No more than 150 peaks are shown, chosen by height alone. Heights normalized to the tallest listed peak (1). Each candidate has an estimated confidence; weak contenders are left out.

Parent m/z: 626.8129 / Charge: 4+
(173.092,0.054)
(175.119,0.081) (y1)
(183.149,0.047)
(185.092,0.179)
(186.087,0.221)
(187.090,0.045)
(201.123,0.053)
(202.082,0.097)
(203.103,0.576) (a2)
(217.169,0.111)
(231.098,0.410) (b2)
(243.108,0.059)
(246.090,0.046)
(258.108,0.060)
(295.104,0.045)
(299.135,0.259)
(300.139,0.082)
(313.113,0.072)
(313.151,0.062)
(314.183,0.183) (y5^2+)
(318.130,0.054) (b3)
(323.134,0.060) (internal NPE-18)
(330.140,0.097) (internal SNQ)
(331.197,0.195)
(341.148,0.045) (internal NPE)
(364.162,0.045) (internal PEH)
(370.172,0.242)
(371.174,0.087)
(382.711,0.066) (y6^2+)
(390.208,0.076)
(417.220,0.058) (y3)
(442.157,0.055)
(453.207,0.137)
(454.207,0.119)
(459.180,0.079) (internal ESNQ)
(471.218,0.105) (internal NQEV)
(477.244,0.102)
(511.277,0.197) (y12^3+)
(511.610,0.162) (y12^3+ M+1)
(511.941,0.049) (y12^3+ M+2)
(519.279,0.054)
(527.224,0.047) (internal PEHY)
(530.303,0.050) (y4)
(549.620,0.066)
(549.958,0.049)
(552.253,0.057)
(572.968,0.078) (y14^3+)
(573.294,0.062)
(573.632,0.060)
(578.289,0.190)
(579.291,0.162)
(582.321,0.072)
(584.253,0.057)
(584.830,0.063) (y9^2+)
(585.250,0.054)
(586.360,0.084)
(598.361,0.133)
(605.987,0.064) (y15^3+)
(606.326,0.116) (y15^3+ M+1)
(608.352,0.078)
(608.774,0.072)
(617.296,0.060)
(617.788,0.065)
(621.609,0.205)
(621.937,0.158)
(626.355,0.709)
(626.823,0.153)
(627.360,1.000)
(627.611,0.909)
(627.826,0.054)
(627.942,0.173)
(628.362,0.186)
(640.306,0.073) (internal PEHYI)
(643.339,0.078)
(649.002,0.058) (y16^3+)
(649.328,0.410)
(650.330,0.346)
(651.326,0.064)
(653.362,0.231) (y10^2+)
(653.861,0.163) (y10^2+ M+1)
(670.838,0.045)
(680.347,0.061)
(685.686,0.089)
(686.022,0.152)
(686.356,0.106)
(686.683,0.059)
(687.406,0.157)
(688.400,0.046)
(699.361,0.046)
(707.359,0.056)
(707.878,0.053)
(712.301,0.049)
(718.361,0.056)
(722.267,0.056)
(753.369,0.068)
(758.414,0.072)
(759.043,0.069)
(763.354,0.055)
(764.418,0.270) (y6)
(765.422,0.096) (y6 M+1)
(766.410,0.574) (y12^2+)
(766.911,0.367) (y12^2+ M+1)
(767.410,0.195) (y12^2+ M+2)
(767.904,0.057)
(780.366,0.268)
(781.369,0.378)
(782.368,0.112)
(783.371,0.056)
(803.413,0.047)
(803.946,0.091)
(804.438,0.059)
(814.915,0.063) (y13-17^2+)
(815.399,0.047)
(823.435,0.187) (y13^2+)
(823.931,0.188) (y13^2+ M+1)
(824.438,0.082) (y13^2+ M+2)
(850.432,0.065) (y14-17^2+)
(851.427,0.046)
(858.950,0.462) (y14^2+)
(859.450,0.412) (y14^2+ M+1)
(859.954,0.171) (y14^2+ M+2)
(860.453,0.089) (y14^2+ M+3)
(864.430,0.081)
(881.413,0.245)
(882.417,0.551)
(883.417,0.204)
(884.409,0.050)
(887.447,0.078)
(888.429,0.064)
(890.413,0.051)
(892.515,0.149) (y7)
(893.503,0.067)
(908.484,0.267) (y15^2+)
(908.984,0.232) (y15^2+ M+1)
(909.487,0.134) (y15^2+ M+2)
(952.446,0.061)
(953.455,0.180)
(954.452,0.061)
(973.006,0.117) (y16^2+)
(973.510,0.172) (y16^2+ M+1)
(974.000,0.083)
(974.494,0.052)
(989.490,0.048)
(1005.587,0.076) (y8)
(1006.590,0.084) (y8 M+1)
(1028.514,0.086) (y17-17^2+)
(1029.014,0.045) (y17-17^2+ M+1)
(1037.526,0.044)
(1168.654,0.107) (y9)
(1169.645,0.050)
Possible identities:
- TESNQEVANPEHYIKHPLQNR (firm, 99%)
Mods: none
Formula: C107H166N34O36
Calculated mass: 2503.2204 Da
Matched intensity: 38%
From protein: Eukaryotic translation initiation factor 4E (Eif4e, P63073)
Species: Mus musculus
Observed mass: 2503.222 Da

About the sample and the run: Derived from Mus musculus. Sample details: strain: NRAS-mutated mouse melanoma cells; material: cultured melanoma cells; medium: HAM F-12 with 10% fetal bovine serum; extract: anti-ARAF immunoprecipitation, on-bead tryptic digest. Proteolytic enzyme: trypsin. Fragmentation by HCD; spectra measured on Q Exactive HF-X.